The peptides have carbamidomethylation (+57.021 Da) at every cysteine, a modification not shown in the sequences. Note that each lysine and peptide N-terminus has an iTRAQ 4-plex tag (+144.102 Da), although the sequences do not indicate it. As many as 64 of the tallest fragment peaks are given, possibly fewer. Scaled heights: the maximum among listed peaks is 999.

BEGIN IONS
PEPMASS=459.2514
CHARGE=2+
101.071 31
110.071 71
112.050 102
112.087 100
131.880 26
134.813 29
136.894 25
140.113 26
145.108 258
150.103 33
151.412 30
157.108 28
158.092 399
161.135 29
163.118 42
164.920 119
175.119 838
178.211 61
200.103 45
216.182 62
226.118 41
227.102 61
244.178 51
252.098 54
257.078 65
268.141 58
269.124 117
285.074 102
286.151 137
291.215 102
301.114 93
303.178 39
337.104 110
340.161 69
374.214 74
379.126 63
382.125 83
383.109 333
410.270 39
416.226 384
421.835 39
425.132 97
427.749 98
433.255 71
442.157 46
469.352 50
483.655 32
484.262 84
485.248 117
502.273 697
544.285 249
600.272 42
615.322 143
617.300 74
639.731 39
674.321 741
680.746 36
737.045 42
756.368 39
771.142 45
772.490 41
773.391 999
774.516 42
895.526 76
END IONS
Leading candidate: VGDQAQR
Certainty: very high, 99%
Chemical formula: C34[13C]3H64N13[15N]O13; Share of listed intensity explained: 56%; Backbone bonds with an ion: 6 of 6; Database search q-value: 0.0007; Protein match: Actin-related protein 3 (Actr3, Q99JY9); Position in protein: 43-49; Protein's organism: Mus musculus; Measured neutral mass: 916.488 Da; Stretches of unproven order: none
Annotated peaks:
| m/z | ion |
|---|---|
| 101.071 | imm Q |
| 112.087 | imm R-NH3 |
| 145.108 | intact tag |
| 157.108 | y1-H2O |
| 158.092 | y1-NH3 |
| 175.119 | y1 |
| 200.103 | int(QA) |
| 216.182 | a1 |
| 244.178 | b1 |
| 286.151 | y2-NH3 |
| 301.114 | int(GDQ) |
| 303.178 | y2 |
| 374.214 | y3 |
| 416.226 | b3 |
| 484.262 | y4-H2O |
| 485.248 | y4-NH3 |
| 502.273 | y4 |
| 544.285 | b4 |
| 600.272 | y5-NH3 |
| 615.322 | b5 |
| 617.300 | y5 |
| 674.321 | y6 |

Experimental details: organism=Mus musculus. Conditions of this sample: material: sperm; itraq mix: Cmtm4 knockout and wild type. Protease: trypsin. These spectra were measured on Q Exactive.